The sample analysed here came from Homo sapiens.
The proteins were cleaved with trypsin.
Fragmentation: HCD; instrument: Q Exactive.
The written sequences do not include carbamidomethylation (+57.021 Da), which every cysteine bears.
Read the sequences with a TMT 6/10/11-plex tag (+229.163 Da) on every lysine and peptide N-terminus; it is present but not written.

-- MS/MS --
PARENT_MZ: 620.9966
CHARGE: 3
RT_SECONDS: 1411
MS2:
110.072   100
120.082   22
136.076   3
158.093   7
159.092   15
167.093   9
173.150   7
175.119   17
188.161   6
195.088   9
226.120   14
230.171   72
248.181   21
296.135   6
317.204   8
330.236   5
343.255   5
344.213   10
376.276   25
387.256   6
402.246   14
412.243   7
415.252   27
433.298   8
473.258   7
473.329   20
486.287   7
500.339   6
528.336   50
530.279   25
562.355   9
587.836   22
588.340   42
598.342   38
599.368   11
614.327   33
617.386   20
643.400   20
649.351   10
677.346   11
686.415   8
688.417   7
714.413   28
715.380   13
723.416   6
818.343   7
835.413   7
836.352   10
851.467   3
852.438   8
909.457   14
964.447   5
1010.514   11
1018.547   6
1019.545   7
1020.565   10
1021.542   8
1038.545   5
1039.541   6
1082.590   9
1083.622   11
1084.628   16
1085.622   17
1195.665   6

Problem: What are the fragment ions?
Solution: 110.072 = imm(H) | 158.093 = y1-NH3 | 159.092 = imm(W) | 175.119 = y1 | 230.171 = whole tag | 296.135 = internal-HTG | 344.213 = b1 | 387.256 = a2 | 402.246 = y3 | 415.252 = b2 | 500.339 = a3 | 528.336 = b3 | 614.327 = y5 | 714.413 = b4 | 715.380 = y6 | 835.413 = y7-NH3 | 851.467 = b5 | 852.438 = y7 | 909.457 = y8 | 1010.514 = y9

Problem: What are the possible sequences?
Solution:
- NALWHTGHTPDQVR - very strong

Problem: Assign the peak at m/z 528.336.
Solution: m/z 528.336 is due to b3, that is, the first 3 residues (NAL), charge 1+.